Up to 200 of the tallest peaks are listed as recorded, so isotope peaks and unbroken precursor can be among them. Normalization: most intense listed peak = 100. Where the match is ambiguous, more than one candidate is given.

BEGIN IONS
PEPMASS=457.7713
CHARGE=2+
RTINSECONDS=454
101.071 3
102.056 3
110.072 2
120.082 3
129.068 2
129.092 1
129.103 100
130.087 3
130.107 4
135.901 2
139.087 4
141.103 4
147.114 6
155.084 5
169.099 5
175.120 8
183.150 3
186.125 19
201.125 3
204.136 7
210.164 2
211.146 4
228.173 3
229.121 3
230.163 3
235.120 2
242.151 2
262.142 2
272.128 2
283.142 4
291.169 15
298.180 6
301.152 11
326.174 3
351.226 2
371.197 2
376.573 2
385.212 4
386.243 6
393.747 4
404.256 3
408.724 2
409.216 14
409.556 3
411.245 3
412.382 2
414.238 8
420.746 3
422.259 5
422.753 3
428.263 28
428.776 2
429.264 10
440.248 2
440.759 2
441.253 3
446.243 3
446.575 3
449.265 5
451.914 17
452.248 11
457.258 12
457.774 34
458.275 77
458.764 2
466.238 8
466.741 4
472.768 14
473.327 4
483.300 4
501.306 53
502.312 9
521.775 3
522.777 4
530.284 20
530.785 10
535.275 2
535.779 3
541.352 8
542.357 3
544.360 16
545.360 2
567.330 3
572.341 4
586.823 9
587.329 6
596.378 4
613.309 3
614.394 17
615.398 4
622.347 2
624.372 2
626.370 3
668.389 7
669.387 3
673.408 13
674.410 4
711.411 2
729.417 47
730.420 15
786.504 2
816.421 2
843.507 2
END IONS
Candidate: GKDLPLSGK
Confidence: 99%
Chemical formula: C40H71N11O13
Bond coverage: 7 of 8
Precursor neutral mass: 913.528 Da
Ion assignments:
129.103: y1-H2O
130.087: y1-NH3
130.107: y1-H2O iso1
147.114: y1
169.099: b2-NH3
186.125: b2
204.136: y2
242.151: y5-H2O^2
283.142: b3-H2O
291.169: y3
298.180: int. PLS
301.152: b3
326.174: int. DLP
386.243: y4-H2O
404.256: y4
414.238: b4
420.746: y8-NH3^2
449.265: precursor-NH3^2
457.774: precursor^2
483.300: y5-H2O
501.306: y5
502.312: y5 iso1
596.378: y6-H2O
614.394: y6
615.398: y6 iso1
624.372: b6
711.411: b7
729.417: y7
730.420: y7 iso1
Likely also present: AGLEAAVKR, 2+, precursor 457.78. Ions: b2 129.068, y1 175.120, b4 371.197, y4 473.327, y5 544.360, y6 673.408, y8 843.507

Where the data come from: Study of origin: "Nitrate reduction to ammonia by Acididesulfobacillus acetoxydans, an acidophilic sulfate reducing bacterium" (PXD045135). The sample was taken from Acididesulfobacillus acetoxydans. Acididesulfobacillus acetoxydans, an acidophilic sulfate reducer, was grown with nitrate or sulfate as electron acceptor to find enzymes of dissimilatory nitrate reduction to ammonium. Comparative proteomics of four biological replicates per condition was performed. The sample: strain: DSM 29876; material: cells; medium: anoxic basal medium with glycerol and yeast extract; time: mid-exponential phase; treatment: sulfate as electron acceptor (20 mM sulfate). Digestion enzyme: trypsin. Precursors were fragmented using HCD; instrument: Orbitrap Exploris 480.